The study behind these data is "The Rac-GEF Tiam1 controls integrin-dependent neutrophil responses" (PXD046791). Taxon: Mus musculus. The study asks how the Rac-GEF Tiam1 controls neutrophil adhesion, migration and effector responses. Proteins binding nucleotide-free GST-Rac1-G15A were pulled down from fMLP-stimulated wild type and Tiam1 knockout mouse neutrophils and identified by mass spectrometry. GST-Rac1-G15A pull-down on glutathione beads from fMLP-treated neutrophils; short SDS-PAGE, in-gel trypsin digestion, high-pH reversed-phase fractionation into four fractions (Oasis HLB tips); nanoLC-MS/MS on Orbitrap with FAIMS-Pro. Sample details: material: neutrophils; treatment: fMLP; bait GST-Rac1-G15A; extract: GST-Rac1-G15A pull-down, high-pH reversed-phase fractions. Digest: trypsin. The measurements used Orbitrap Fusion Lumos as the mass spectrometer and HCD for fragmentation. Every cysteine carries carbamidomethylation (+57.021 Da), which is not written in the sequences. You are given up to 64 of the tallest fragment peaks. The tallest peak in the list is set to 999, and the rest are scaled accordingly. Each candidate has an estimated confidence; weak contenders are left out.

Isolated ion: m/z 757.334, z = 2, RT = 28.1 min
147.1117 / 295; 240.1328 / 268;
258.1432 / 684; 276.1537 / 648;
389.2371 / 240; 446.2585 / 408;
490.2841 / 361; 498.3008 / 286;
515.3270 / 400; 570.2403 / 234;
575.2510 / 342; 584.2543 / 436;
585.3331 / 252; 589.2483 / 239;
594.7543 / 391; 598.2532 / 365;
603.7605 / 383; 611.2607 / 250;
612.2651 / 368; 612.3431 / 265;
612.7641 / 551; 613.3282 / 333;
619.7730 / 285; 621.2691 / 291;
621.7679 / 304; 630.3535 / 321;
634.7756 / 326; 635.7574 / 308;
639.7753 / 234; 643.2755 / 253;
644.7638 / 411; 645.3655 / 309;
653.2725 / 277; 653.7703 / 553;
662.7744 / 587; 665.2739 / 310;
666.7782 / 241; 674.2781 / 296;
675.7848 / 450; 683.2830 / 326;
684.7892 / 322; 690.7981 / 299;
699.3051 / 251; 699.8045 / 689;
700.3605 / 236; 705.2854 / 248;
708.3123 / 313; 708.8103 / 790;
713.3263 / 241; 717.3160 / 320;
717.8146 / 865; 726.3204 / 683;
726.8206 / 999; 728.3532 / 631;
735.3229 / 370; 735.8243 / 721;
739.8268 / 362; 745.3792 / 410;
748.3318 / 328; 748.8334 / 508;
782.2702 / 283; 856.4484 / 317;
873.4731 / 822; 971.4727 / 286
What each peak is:
m/z 147.1117: y1 +K
m/z 276.1537: y2 +E
m/z 389.2371: y3 +I
m/z 490.2841: y4 +T
m/z 643.2755: y10 2+
m/z 498.3008: b4
m/z 613.3282: b5 +D
m/z 728.3532: b6 +D
m/z 856.4484: b7 +K
m/z 258.1432: y2-H2O
m/z 585.3331: a5
m/z 700.3605: a6
m/z 748.3318: prec-H2O 2+
m/z 748.8334: prec-H2O 2+ isotope
Top hit: LDLRDDKDTIEK with an iron(III) ion in place of three protons (+52.911 Da); the site is not settled
Match probability: 0.90
Observed mass: 1512.653 Da